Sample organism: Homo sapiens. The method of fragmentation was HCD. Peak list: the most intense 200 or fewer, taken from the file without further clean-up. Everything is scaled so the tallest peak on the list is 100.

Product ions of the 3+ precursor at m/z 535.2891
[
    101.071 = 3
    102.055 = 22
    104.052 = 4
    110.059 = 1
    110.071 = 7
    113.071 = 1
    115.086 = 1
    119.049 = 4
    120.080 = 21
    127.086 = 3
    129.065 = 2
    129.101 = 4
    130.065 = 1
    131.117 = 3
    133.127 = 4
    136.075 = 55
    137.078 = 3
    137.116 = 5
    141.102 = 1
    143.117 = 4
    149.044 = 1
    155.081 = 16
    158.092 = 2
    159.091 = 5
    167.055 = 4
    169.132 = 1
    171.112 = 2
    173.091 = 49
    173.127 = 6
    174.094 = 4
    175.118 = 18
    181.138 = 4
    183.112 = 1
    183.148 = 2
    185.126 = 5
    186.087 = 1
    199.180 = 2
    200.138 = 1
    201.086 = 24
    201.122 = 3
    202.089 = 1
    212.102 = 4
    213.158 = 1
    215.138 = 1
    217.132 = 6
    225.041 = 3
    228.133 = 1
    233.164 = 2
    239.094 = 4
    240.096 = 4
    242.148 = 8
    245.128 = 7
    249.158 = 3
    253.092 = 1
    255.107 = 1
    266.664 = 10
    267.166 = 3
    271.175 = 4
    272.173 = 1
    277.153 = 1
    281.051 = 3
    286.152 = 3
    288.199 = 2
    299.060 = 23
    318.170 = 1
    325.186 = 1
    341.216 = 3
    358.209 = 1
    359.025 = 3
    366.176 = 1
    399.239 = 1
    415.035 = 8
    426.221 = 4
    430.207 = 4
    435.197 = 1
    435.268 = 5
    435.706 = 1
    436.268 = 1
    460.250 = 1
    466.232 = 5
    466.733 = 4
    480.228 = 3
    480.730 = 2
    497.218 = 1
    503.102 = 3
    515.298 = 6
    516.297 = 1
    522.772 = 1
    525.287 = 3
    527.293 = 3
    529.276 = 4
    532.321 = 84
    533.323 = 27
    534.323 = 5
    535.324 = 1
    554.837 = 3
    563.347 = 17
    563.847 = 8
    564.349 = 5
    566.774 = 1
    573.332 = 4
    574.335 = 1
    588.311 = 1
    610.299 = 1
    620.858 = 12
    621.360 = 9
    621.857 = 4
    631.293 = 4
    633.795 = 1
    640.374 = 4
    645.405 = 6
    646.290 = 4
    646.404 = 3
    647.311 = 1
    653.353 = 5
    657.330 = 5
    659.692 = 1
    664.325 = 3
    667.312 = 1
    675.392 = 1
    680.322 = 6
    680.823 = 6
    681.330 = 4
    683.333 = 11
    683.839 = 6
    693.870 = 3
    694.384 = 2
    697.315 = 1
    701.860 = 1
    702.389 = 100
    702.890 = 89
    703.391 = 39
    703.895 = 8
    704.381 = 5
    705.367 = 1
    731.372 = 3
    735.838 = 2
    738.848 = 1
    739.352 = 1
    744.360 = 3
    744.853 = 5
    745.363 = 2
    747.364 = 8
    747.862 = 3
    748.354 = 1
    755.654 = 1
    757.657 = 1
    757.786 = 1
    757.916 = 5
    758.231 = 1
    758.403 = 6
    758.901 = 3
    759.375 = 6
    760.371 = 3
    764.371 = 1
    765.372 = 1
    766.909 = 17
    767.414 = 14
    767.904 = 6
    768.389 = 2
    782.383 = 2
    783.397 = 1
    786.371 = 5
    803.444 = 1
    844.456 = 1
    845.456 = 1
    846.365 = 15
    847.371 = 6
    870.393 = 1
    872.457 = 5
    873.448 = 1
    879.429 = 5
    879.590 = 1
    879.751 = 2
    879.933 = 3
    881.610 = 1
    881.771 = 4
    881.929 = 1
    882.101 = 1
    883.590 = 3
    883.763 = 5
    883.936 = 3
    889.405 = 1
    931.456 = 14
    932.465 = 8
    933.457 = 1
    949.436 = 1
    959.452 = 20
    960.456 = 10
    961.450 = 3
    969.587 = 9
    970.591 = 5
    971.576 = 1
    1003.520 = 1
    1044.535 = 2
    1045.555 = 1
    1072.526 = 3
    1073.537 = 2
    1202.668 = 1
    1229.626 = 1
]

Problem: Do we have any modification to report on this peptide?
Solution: No, nothing to report.

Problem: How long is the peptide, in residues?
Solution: A total of 13 residues.

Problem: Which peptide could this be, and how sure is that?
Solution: AEYDRPNLLPFLR (99%)

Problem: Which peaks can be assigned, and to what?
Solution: 175.118 y1, 288.199 y2, 435.268 y3, 532.321 y4, 266.664 y4^2, 645.405 y5, 969.587 y8, 563.347 y9^2, 620.858 y10^2, 702.389 y11^2, 766.909 y12^2, 201.086 b2, 846.365 b7, 959.452 b8, 480.228 b8^2, 1072.526 b9, 158.092 y1-NH3, 271.175 y2-NH3, 515.298 y4-NH3, 554.837 y9-NH3^2, 693.870 y11-NH3^2, 758.403 y12-NH3^2, 173.091 a2, 931.456 a8, 1044.535 a9, 200.138 NL-CO internal, 212.102 PN internal, 217.132 PF-CO internal, 228.133 NL internal, 245.128 PF internal, 325.186 PNL internal, 341.216 NLL internal, 358.209 LPF internal, 435.197 YDR internal, 535.324 PNLLP internal, 102.055 E immonium, 120.080 F immonium, 136.075 Y immonium, 137.078 Y immonium 13C, 174.094 a2 13C, 202.089 b2 13C, 267.166 y4^2 13C, 436.268 y3 13C, 480.730 b8^2 13C, 516.297 y4-NH3 13C, 533.323 y4 13C, 534.323 y4 13C2, 563.847 y9^2 13C, 564.349 y9^2 13C2, 621.360 y10^2 13C, 621.857 y10^2 13C2, 646.404 y5 13C, 702.890 y11^2 13C, 703.391 y11^2 13C2, 703.895 y11^2 13C3, 758.901 y12-NH3^2 13C, 767.414 y12^2 13C, 847.371 b7 13C, 932.465 a8 13C, 960.456 b8 13C, 970.591 y8 13C, 1073.537 b9 13C

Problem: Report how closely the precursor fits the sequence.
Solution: Calculation gives m/z 535.2912, hence an error of -4.0 ppm.

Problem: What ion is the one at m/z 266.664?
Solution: m/z 266.664 is y4^2: the last 4 residues (PFLR), charge 2+.

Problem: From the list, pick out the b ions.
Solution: b2, b7, b8 and b9.